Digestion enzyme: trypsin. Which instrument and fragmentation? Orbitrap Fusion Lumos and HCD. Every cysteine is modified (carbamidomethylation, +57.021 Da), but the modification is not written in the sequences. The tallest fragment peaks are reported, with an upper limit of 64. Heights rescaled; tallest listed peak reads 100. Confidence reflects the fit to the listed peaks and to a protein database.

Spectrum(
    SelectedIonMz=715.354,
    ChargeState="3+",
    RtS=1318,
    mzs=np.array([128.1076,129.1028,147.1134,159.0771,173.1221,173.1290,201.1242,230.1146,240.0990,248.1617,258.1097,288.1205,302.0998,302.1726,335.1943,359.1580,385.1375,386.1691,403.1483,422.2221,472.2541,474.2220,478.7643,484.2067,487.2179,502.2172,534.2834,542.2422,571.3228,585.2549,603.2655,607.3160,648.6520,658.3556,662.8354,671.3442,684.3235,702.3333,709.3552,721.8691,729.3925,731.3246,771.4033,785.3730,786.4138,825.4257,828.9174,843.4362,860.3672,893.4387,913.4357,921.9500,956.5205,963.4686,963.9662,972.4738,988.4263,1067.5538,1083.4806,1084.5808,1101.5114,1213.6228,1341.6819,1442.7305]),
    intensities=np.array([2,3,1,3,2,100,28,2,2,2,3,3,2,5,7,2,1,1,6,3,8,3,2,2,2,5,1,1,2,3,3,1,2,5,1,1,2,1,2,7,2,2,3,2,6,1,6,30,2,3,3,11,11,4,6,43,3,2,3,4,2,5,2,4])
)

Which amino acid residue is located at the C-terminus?
That is lysine (K).

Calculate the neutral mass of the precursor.
The expression (m/z − 1.00728) × 3 evaluates to 2143.040 Da.

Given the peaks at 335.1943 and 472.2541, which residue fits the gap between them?
The spacing of 137.0598 matches histidine (H), whose residue mass is 137.0589.

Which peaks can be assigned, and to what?
m/z 129.1028: y1-H2O
m/z 147.1134: y1
m/z 159.0771: TG internal
m/z 173.1290: a2
m/z 201.1242: b2
m/z 230.1146: TQ internal
m/z 240.0990: QE-H2O internal
m/z 248.1617: y2
m/z 258.1097: QE internal
m/z 288.1205: TGE internal
m/z 302.0998: GED internal
m/z 302.1726: b3
m/z 335.1943: y3
m/z 359.1580: TQE internal
m/z 386.1691: QEQ internal
m/z 403.1483: TGED internal
m/z 422.2221: y9++
m/z 472.2541: y4
m/z 478.7643: y10++
m/z 487.2179: TQEQ internal
m/z 534.2834: y11-NH3++
m/z 571.3228: y5
m/z 585.2549: b6-H2O
m/z 603.2655: b6
m/z 607.3160: y12++
m/z 648.6520: y19+++
m/z 658.3556: y6
m/z 662.8354: y13-NH3++
m/z 671.3442: y13++
m/z 684.3235: b7-H2O
m/z 702.3333: b7
m/z 709.3552: parent-H2O+++
m/z 721.8691: y14++
m/z 729.3925: y7
m/z 771.4033: y15++
m/z 785.3730: b8-H2O
m/z 786.4138: y8
m/z 825.4257: y9-H2O
m/z 828.9174: y16++
m/z 843.4362: y9
m/z 893.4387: y17++
m/z 913.4357: b9-H2O
m/z 921.9500: y18++
m/z 956.5205: y10
m/z 963.4686: y19-H2O++
m/z 963.9662: y19-NH3++
m/z 972.4738: y19++
m/z 1067.5538: y11-NH3
m/z 1084.5808: y11
m/z 1213.6228: y12
m/z 1341.6819: y13
m/z 1442.7305: y14

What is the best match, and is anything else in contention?
TVTGEDVTQEQLGGASVHSTK [99%]